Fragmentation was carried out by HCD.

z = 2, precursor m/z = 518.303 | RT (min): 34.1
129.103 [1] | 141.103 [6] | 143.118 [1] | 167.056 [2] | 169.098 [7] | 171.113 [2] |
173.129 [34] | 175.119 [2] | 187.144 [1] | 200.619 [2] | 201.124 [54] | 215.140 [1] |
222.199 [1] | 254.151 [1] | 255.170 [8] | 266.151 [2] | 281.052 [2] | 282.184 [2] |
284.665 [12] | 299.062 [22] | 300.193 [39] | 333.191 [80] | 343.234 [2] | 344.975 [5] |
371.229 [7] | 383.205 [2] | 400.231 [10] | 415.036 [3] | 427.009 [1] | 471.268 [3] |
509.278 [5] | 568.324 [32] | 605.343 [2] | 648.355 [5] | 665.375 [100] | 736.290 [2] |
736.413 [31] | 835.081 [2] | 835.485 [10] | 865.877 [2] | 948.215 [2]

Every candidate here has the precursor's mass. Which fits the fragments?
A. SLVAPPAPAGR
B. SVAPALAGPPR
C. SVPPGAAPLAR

A = SLVAPPAPAGR.

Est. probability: 99%
Ion assignments: 141.10 [internal-AP-CO], 143.12 [internal-VA-CO], 169.10 [internal-AP], 171.11 [internal-VA], 173.13 [a2], 175.12 [y1], 201.12 [b2], 266.15 [internal-APP], 282.18 [b3-H2O], 284.67 [y6 2+], 300.19 [b3], 333.19 [y7 2+], 343.23 [a4], 371.23 [b4], 383.21 [y4-NH3], 400.23 [y4], 471.27 [y5], 568.32 [y6], 648.36 [y7-NH3], 665.38 [y7], 736.41 [y8], 835.49 [y9]